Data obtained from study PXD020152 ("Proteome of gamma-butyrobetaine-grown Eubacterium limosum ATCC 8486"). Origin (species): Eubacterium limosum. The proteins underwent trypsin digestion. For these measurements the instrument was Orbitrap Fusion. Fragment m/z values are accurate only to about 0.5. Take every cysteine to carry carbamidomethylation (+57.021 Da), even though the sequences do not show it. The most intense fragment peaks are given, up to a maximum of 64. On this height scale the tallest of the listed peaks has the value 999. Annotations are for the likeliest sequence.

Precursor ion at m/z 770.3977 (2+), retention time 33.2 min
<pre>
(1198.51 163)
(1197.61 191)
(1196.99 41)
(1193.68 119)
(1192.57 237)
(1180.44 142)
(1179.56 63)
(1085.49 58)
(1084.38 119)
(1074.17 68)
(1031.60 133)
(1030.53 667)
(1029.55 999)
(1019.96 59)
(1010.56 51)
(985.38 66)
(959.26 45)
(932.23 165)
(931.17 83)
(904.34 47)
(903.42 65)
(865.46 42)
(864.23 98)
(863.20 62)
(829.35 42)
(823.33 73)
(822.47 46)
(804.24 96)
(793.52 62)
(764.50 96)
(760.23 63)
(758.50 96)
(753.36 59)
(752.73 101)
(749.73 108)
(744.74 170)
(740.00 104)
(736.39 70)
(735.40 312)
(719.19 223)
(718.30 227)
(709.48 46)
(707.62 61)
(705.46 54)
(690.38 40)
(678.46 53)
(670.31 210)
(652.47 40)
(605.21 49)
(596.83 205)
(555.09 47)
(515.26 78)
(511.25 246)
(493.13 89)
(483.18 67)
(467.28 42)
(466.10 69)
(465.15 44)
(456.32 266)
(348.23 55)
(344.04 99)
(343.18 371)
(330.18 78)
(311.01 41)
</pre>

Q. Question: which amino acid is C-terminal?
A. That is arginine (R).

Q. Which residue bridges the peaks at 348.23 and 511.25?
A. Gap 163.02: tyrosine (Y), residue mass 163.06.

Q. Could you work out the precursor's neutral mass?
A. (m/z − 1.00728) × 2 = 1538.781 Da.

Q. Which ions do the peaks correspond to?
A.
- y3 +PAR, 343.18
- y4 +I, 456.32
- y6 +YV, 718.30
- y9 +PDV, 1029.55
- y9^2, 515.26
- y10 +Y, 1192.57
- y10^2, 596.83
- y11^2 +F, 670.31
- b3 +EAF, 348.23
- b4 +Y, 511.25
- b7 +PDV, 822.47
- b8 +Y, 985.38
- b9 +V, 1084.38
- b10 +I, 1197.61
- b3-H2O, 330.18
- b4-H2O, 493.13
- b7-H2O, 804.24
- b10-H2O, 1179.56
- a4, 483.18
- y9+i, 1030.53
- b9+i, 1085.49
- y10+i, 1193.68
- b10+i, 1198.51

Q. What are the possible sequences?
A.
1. EAFYPDVYVIPAR, high, 99%

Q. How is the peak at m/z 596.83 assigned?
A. m/z 596.83: y10^2, the last 10 residues (YPDVYVIPAR), charge 2+.

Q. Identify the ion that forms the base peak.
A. The signal at m/z 1029.55 is annotated y9: the last 9 residues (PDVYVIPAR), charge 1+.

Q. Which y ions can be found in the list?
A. y3, y4, y6, y9, y10 and y11.